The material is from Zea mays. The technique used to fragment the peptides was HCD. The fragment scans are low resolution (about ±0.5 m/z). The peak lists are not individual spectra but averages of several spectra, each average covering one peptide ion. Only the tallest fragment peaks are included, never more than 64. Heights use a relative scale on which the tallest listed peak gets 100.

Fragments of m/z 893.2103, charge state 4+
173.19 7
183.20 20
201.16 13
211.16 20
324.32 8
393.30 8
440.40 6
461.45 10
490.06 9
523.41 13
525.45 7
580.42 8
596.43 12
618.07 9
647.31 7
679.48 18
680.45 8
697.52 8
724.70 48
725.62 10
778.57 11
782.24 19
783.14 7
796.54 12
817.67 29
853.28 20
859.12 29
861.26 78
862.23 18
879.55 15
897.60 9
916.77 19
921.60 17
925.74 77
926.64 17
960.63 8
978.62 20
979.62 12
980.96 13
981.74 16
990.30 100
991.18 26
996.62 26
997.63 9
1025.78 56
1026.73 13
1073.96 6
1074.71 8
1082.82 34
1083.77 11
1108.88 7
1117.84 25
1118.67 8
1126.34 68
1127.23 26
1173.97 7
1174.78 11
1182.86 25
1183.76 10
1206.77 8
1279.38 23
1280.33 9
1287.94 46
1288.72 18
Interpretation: EAVGPTQLTVPLLSNAEESADNVVVDIERPHNR
Est. probability: 99%
Explained intensity: 56%
Bond coverage: 15 of 32
Peak identities:
523.41,y4
679.48,y5
921.60,y7
461.45,y7^2
618.07,y10^2
724.70,y12^2
817.67,y14^2
990.30,y17^2
1025.78,y18^2
1082.82,y19^2
1126.34,y20^2
1182.86,y21^2
1287.94,y23^2
859.12,y23^3
201.16,b2
897.60,b9
996.62,b10
1206.77,b12
861.26,b17^2
879.55,b9-H2O
978.62,b10-H2O
173.19,a2
796.54,b16^2 or b8
680.45,y5 13C
979.62,b10-H2O 13C
997.63,b10 13C